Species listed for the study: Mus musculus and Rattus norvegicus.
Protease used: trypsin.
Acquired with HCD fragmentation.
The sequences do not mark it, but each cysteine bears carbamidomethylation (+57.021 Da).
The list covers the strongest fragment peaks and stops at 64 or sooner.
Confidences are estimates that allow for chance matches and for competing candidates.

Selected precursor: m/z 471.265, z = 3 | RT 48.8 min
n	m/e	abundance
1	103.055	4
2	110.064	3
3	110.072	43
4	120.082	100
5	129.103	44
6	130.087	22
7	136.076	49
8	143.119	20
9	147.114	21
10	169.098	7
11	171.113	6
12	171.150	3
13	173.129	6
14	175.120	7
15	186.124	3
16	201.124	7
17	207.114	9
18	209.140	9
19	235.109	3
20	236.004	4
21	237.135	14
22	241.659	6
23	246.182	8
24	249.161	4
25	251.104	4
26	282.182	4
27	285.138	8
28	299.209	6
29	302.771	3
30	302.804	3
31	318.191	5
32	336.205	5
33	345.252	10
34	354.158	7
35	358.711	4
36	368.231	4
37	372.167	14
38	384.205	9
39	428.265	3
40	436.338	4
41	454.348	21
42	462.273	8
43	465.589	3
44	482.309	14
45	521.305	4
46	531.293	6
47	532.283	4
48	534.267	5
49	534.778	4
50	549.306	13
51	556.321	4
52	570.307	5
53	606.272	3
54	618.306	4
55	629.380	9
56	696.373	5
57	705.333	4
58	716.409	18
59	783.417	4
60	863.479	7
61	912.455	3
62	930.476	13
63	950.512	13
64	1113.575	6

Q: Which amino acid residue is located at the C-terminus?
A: Lysine (K).

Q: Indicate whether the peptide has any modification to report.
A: None.

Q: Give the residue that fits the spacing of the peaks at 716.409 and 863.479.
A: With a residue mass of 147.068, phenylalanine (F) matches the gap of 147.070.

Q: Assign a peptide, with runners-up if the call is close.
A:
* KGIYSFSFHVVK (99%)

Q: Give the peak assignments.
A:
110.072  Imm-H
120.082  Imm-F
129.103  y1-H2O
130.087  y1-NH3
136.076  Imm-Y
143.119  GI-CO internal
147.114  y1
169.098  b2-NH3
171.113  GI internal
173.129  y3^2
186.124  b2
207.114  SF-CO internal
209.140  HV-CO internal
235.109  SF internal
237.135  HV internal
241.659  y4^2
246.182  y2
251.104  YS internal
282.182  b3-NH3
299.209  b3
336.205  HVV internal
345.252  y3
354.158  SFH-H2O internal
358.711  y6^2
372.167  SFH internal
384.205  FHV internal
462.273  b4
465.589  precursor-NH3^3
482.309  y4
531.293  b5-H2O
532.283  b5-NH3
534.267  b9^2
549.306  b5
629.380  y5
696.373  b6
716.409  y6
863.479  y7
912.455  b8-H2O
930.476  b8
950.512  y8
1113.575  y9